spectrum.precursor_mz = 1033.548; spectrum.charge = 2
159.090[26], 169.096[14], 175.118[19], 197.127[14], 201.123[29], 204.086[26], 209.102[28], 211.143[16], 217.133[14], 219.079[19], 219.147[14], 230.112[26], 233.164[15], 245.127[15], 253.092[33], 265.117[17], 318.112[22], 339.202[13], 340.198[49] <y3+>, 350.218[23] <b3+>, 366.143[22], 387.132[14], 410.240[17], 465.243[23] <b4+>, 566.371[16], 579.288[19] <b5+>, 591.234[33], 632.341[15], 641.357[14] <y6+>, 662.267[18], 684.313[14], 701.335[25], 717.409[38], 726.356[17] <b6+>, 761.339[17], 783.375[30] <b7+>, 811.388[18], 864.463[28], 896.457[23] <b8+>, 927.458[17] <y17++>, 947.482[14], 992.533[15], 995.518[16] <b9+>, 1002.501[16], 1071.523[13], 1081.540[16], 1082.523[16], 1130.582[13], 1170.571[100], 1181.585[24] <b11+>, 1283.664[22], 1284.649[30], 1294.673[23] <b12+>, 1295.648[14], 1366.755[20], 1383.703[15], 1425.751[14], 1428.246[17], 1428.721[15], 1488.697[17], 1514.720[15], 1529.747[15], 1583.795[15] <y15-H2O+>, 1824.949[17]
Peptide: VIHDNFGIVEGLMTTVHAI
Confidence: probable, 90%
Elemental formula: C93H148N24O27S
Theoretical neutral mass: 2065.0666 Da
Backbone bonds with an ion: 12 of 18
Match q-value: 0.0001
From protein: Glyceraldehyde-3-phosphate dehydrogenase (GAPDH, P04406)
Protein positions: 163-181
Observed mass: 2065.081 Da
Peptide ends: one end was not made by the enzyme
Residues the ladder does not order: V1-I2, E10-G11, T14-V16, H17-I19

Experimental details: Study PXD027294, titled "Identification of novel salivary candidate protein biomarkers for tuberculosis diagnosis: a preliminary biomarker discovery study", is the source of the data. The sample was taken from Homo sapiens. Cleavage enzyme: trypsin. MS2 spectra: HCD, acquired on Q Exactive.